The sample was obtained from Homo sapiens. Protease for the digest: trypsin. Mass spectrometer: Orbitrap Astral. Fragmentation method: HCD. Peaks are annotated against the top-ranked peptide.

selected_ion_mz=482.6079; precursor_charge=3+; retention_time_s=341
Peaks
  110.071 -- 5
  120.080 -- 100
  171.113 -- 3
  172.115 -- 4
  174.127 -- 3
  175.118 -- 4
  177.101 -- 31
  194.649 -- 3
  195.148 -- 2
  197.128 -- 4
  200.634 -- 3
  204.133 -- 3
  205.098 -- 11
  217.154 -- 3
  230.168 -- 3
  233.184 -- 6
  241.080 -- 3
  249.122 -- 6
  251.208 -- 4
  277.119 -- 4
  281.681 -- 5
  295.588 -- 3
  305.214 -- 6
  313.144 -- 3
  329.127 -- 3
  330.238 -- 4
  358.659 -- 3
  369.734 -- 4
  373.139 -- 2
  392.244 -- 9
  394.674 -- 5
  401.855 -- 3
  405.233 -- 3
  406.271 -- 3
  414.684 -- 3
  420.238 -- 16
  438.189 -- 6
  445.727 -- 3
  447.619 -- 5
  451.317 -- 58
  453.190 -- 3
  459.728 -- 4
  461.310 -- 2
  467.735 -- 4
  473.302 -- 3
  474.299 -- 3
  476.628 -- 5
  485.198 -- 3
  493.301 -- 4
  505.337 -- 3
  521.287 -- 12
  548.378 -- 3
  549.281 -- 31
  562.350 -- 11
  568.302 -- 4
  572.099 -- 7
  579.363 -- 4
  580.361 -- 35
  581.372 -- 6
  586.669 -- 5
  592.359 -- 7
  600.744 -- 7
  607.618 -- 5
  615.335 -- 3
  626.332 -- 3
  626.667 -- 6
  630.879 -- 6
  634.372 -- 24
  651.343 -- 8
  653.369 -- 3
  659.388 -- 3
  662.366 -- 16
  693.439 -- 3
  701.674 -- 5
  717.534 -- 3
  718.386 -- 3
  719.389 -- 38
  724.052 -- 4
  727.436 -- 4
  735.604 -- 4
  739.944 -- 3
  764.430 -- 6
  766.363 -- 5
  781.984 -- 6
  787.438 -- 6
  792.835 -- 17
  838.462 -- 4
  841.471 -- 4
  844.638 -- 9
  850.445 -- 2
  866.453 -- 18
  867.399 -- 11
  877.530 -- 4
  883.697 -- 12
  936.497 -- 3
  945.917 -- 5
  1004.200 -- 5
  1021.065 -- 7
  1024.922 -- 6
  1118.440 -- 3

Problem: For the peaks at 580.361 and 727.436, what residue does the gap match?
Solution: They sit 147.075 apart, and that matches phenylalanine (F) (residue mass 147.068).

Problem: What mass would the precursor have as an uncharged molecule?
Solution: 1444.802 Da; that is (m/z − 1.00728) times 3.

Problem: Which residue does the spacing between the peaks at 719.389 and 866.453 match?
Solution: The interval measures 147.064 and matches phenylalanine (F), residue mass 147.068.

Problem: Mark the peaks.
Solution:
451.32: y1 +K(tmtpro)
580.36: y2 +E
727.44: y3 +F
420.24: b1 +(tmtpro)-D
549.28: b2 +E
662.37: b3 +I
719.39: b4 +G
866.45: b5 +F
562.35: y2-H2O
281.68: y2-H2O^2+
392.24: a1
521.29: a2
634.37: a3
838.46: a5
171.11: int IG
177.10: int GF-CO
205.10: int GF
249.12: int FE-CO
277.12: int FE
120.08: immonium F
305.21: whole tag

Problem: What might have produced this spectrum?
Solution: {"(tmtpro)-DEIGFEK(tmtpro)": "95%"}